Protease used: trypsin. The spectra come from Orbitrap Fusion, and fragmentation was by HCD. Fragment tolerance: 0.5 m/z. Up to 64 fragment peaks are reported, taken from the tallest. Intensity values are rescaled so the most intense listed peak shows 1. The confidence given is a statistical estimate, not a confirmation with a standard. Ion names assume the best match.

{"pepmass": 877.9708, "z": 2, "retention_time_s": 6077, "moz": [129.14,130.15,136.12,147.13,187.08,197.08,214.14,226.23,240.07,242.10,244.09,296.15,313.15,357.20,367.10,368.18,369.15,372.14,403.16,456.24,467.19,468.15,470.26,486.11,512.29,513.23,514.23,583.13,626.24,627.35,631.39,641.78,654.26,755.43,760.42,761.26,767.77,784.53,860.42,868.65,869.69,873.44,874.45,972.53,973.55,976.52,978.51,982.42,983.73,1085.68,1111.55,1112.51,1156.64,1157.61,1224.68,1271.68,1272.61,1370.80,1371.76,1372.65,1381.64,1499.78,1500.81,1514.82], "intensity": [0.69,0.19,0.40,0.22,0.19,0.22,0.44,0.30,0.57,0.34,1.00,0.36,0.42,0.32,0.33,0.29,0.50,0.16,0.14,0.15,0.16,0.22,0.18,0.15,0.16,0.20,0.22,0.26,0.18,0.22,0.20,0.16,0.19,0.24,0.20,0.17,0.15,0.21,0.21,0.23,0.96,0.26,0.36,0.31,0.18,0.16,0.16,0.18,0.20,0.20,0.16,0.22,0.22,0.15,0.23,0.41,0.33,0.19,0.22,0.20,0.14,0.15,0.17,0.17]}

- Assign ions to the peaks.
  147.13 y1 +K
244.09 y2 +P
357.20 y3 +I
470.26 y4 +I
982.42 y8
1111.55 y9 +E
1224.68 y10 +L
1371.76 y11 +F
242.10 b2 +QL
313.15 b3 +A
1156.64 b10
129.14 y1-H2O
296.15 b3-NH3
367.10 b4-NH3
513.23 b5-H2O
514.23 b5-NH3
626.24 b6-H2O
627.35 b6-NH3
755.43 b7-H2O
976.52 b9-NH3
1381.64 b12-NH3
214.14 a2
136.12 imm Y
1157.61 b10 isotope
1372.65 y11 isotope

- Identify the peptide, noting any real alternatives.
  #1 QLAAFLEGYYEIIPK [confident, 99%]